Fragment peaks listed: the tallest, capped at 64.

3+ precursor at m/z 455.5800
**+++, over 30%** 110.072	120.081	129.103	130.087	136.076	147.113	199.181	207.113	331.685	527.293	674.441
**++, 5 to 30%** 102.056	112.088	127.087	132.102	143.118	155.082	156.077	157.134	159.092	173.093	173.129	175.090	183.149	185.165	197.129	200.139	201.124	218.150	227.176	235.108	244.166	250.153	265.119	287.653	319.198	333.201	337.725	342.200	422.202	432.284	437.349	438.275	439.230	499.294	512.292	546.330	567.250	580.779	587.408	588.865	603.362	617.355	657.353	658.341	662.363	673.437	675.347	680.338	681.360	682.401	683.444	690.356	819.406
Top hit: ALRDAYENLTAK
Confidence: firm
Mods: none; Elemental formula: C59H97N17O20; Calculated monoisotopic mass: 1363.7096 Da; Intensity explained: 41%; Cleavages seen: 7 of 11; Taxon: Homo sapiens; Neutral mass: 1363.718 Da; Residues the ladder does not order: A1-A5
Assigned peaks: 102.056 imm(E), 112.088 imm(R-NH3), 129.103 y1-H2O, 130.087 y1-NH3, 136.076 imm(Y), 147.113 y1, 157.134 a2, 200.139 y2-H2O, 201.124 y2-NH3, 218.150 y2, 319.198 y3, 432.284 y4, 439.230 b4-NH3, 527.293 b5, 546.330 y5, 657.353 y6-H2O, 658.341 y6-NH3, 662.363 a6, 690.356 b6, 819.406 b7

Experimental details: Source organism: Homo sapiens. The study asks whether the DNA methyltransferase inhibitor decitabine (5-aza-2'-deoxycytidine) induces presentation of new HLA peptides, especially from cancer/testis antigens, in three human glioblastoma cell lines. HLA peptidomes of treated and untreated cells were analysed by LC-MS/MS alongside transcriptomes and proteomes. Fragmentation was carried out by HCD.